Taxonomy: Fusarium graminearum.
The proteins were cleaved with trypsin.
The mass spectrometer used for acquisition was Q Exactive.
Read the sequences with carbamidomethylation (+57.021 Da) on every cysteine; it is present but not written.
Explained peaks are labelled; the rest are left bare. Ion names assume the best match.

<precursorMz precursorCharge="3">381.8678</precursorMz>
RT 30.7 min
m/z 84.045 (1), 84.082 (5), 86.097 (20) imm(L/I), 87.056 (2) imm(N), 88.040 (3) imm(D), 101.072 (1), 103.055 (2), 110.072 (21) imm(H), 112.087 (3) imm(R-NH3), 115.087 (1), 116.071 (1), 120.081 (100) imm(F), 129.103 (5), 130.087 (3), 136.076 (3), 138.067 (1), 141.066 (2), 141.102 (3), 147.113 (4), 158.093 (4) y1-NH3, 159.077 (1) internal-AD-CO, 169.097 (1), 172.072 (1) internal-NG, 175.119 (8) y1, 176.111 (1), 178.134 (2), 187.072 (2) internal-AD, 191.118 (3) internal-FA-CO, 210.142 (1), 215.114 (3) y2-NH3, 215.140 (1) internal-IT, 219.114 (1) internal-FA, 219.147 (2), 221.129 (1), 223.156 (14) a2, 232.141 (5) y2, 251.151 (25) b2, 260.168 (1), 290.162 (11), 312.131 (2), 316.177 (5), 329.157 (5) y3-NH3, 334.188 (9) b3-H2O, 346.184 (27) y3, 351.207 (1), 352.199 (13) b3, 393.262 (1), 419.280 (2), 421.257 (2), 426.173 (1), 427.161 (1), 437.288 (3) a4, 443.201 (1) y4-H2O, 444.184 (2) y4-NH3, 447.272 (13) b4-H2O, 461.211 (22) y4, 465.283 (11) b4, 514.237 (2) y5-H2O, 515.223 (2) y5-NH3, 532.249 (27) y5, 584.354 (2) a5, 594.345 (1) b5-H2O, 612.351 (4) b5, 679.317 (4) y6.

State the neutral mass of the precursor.
1142.582 Da, the result of (m/z minus 1.00728) times 3.

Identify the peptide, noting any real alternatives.
- HITIFADNGR: very strong, 99%

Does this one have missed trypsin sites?
No missed sites.